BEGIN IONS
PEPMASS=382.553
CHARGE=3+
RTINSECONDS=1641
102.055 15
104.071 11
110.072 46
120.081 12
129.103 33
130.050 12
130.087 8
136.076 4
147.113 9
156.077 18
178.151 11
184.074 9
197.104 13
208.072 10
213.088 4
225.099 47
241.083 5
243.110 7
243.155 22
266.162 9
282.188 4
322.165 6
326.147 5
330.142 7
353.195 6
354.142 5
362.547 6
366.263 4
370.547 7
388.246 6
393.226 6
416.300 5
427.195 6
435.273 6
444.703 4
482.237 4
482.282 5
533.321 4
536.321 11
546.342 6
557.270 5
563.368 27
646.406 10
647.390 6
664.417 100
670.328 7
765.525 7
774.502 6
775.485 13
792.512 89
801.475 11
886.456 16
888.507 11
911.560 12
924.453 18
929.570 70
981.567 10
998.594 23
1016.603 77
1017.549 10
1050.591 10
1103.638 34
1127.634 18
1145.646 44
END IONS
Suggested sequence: (ac)-SSHKTFRIK
Certainty: 99%
Alternative assignments: none in contention
Modifications: acetylation on the N-terminus; Monoisotopic mass: 1144.6353 Da; Share of listed intensity explained: 70%; Bond coverage: 8 of 8; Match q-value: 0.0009; Source protein: Large ribosomal subunit protein eL39 (RPL39, P62891); Position in protein: 2-10; Organism: Homo sapiens
Annotated peaks:
  664.417 y(5)
  792.512 y(6)
  1016.603 y(8)
  929.570 y(7)
  225.099 internal SH
  110.072 Imm-H
  1145.646 prec
  129.103 y(1)-H2O
  563.368 y(4)
  998.594 y(8)-H2O
  886.456 b(7)
  102.055 a(1)
  197.104 internal SH-CO
  775.485 y(6)-NH3
  911.560 y(7)-H2O
  120.081 Imm-F
  130.050 b(1)
  646.406 y(5)-H2O
  266.162 internal HK
  147.113 y(1)
  130.087 y(1)-NH3
  353.195 internal SHK
  774.502 y(6)-H2O
  388.246 y(6)-NH3++
  647.390 y(5)-NH3
  546.342 y(4)-NH3
  416.300 y(3)
  326.147 a(3)
  354.142 b(3)
  533.321 internal KTFR
  282.188 y(4)++
  482.237 b(4)

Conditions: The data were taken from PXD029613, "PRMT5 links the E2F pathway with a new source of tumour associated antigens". The specimen is from Homo sapiens. Recorded for this sample: strain: HCT116; material: colon cancer cells. Was there a digestion step? No, the peptides were measured without protease treatment. The instrument used was Orbitrap Fusion Lumos.